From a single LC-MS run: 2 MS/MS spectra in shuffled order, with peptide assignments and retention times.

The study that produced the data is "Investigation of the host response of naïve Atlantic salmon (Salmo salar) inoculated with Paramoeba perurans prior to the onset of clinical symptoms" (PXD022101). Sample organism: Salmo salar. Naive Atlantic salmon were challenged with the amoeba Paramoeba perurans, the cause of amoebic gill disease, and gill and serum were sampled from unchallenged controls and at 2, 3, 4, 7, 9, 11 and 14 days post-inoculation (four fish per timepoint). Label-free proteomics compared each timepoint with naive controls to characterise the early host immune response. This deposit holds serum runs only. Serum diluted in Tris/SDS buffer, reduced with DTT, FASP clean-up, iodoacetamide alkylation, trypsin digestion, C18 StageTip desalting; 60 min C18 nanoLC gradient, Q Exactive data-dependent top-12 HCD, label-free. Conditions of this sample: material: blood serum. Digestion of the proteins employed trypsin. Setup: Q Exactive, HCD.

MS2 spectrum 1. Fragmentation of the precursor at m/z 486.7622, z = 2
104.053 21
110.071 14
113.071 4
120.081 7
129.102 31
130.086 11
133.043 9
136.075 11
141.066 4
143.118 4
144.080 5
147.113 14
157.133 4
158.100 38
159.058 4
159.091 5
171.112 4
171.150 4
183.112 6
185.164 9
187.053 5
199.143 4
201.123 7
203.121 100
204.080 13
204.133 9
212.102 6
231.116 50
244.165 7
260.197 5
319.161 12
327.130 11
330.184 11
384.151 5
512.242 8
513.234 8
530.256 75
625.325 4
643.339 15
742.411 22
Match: MVVLPNDGK
Certainty: 0.99
Marked peaks: M immonium 104.053; y1-H2O 129.102; y1-NH3 130.086; y1 147.113; int. VV-CO 171.150; int. VV 199.143; a2 203.121; y2 204.133; int. PN 212.102; b2 231.116; y3 319.161; int. PND 327.130; b3 330.184; int. PNDG 384.151; y5-H2O 512.242; y5-NH3 513.234; y5 530.256; y6-H2O 625.325; y6 643.339; y7 742.411
Retention time: 24.5 min

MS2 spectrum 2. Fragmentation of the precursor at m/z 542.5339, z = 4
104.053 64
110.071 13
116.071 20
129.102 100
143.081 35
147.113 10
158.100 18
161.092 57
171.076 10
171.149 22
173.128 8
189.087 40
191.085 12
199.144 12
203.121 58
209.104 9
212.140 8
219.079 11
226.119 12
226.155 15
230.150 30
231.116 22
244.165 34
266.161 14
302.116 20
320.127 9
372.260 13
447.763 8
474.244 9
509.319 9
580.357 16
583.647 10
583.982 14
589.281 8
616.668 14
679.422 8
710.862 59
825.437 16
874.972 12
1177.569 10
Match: TSMVVTKPQGEDSQVAHKPK
Certainty: 0.99
Marked peaks: M immonium 104.053; H immonium 110.071; y1-H2O 129.102; y1 147.113; a2 161.092; b2-H2O 171.076; int. VV-CO 171.149; b2 189.087; int. SM-CO 191.085; int. VV 199.144; int. MV-CO 203.121; int. AH 209.104; int. TK-H2O 212.140; int. SM 219.079; int. PQ 226.119; y2-H2O 226.155; int. TK 230.150; int. MV 231.116; y2 244.165; int. HK 266.161; b3-H2O 302.116; b3 320.127; y3 372.260; y8 2+ 447.763; y13 3+ 474.244; y4 509.319; y5 580.357; y16 3+ 583.647; y16 3+ 13C 583.982; y17 3+ 616.668; y6 679.422; y13 2+ 710.862; y15 2+ 825.437; y16 2+ 874.972
Retention time: 15.6 min